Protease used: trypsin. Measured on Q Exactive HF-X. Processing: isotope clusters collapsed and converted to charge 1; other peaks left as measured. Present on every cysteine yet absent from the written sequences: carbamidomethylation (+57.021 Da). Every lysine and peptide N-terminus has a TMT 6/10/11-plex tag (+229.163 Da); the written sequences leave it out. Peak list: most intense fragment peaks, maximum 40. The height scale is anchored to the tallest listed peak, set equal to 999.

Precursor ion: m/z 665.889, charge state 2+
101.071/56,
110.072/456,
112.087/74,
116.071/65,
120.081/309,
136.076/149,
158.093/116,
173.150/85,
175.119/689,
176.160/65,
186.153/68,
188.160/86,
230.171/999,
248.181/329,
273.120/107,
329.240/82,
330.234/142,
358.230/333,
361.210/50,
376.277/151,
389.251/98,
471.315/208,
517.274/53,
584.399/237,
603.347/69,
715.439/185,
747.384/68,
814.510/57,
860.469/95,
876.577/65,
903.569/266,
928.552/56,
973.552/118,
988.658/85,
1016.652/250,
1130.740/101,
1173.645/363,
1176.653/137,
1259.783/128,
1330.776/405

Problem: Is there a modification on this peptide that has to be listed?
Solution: No, none to report.

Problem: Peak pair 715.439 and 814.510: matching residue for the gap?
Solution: Gap 99.071: valine (V), residue mass 99.068.

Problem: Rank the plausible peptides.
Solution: {"QLLMVGGLDR": 0.99}

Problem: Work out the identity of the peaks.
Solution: 101.07: imm. Q | 112.09: imm. R-NH3 | 158.09: y1-NH3 | 175.12: y1 | 230.17: intact tag | 273.12: y2-NH3 | 330.23: a1 | 358.23: b1 | 471.32: b2 | 517.27: y5 | 584.40: b3 | 715.44: b4 | 747.38: y7 | 814.51: b5 | 860.47: y8 | 928.55: b7 | 973.55: y9 | 1330.78: parent

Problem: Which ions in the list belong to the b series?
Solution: b1, b2, b3, b4, b5 and b7.

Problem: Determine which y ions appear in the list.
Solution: y1, y5, y7, y8 and y9.

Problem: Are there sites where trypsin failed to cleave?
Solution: It has none.